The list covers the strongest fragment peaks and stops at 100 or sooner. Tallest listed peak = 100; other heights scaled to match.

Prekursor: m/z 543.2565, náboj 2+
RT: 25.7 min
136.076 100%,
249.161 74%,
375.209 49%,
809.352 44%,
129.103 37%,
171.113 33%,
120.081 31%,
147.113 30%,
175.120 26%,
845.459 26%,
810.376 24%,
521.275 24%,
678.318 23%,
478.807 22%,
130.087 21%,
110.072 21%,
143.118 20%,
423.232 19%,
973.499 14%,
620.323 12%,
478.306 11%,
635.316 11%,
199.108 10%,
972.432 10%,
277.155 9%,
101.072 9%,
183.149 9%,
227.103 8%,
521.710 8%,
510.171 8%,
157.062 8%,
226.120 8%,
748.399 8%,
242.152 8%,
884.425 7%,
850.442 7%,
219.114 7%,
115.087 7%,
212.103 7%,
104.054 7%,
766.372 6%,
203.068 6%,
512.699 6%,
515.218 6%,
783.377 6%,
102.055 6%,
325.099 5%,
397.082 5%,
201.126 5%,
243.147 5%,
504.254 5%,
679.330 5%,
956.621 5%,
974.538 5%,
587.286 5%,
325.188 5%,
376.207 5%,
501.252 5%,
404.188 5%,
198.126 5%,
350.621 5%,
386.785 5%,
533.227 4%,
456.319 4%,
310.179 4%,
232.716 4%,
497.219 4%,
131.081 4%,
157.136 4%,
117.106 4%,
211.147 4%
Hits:
1) LYMSSEPMK, almost certain
Formula: C47H76N10O15S2; Mass error: +4.7 ppm; Bond coverage: 6 of 8; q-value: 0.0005; From protein: Protein MSS2, mitochondrial (MSS2, P40990); Neutral mass: 1084.498 Da
Fragment ions:
102.06  immonium E
104.05  immonium M
129.10  y1-18
130.09  y1-17
136.08  immonium Y
147.11  y1
249.16  a2
277.16  b2
375.21  y3
504.25  y4
678.32  y6
809.35  y7
972.43  y8
Looks chimeric with: IGAPLNPNYK/2 at m/z 543.80, with b2 171.11, b3 242.15, y2 310.18, y4 521.28, y5 635.32, y6 748.40, y7 845.46

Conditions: The material is from Saccharomyces cerevisiae. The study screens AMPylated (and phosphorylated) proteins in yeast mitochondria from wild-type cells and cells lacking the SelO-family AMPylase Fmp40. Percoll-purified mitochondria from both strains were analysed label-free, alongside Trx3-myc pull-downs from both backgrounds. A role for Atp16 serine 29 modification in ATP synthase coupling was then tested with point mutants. Experimental condition: material: mitochondria; genotype: fmp40 deletion; method: Orbitrap Exploris 480, DDA positive mode. Peptides were generated by digestion with trypsin. Dissociation method: HCD.